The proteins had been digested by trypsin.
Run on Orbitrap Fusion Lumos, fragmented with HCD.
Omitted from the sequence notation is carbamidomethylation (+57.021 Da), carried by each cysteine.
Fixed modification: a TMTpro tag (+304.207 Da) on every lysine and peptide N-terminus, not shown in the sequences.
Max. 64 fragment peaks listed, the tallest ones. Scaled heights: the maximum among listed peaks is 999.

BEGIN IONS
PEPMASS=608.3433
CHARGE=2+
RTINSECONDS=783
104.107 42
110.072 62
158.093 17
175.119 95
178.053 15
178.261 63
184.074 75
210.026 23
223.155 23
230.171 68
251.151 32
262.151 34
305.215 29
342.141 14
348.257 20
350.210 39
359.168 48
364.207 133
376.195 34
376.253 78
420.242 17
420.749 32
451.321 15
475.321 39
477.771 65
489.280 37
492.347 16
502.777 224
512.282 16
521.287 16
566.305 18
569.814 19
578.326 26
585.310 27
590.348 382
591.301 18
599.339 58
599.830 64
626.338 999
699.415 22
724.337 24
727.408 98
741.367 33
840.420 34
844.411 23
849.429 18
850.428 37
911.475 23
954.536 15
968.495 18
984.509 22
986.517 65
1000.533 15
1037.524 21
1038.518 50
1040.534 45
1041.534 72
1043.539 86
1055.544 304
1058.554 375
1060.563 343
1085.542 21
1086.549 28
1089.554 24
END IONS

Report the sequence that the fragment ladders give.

Precursor: m/z 608.3433; charge: 2+; neutral mass: 1214.672 Da.

y ions: C-terminus first, starting mass water plus a proton (19.018):
y1 175.119: +156.101 = R
y2 262.151: +87.032 = S
y3 376.195: +114.044 = N
y4 489.280: +113.085 = L/I
y5 626.338: +137.058 = H
y6 741.367: +115.029 = D
How far from the last y ion to MH+? 474.31 = a gap that could be A + V, or G + L/I, after taking off the terminal +304.21

b ladder as read from the N-terminus, with a proton (1.007) as the base:
b1 376.253: +375.246 = A with the terminal +304.21
b2 475.321: +99.068 = V
b3 590.348: +115.027 = D
b4 727.408: +137.060 = H
b6 954.536: +227.128 = a gap that could be A + R, or L/I + N, or Q + V
Gap between the last b ion and the whole peptide (MH+, less water): 243.13 = a gap that could be R + S

Peptide matched to the spectrum: AVDHINSR, computed mass 1214.669 Da. Telling L from I takes more than these masses.

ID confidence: 99%
Explained peaks: 626.338 is y5; 590.348 is b3; 364.207 is b4^2+; 727.408 is b4; 175.119 is y1; 376.253 is b1; 477.771 is b6^2+; 599.830 is prec-17^2+; 110.072 is immonium H; 599.339 is prec-18^2+; 359.168 is y3-17; 475.321 is b2; 489.280 is y4; 376.195 is y3; 262.151 is y2; 741.367 is y6; 251.151 is internal HI; 420.749 is b5^2+; 305.215 is intact tag; 724.337 is y6-17; 223.155 is internal HI-28; 699.415 is a4; 348.257 is a1; 158.093 is y1-17; 521.287 is b7^2+; 512.282 is b7-18^2+; 954.536 is b6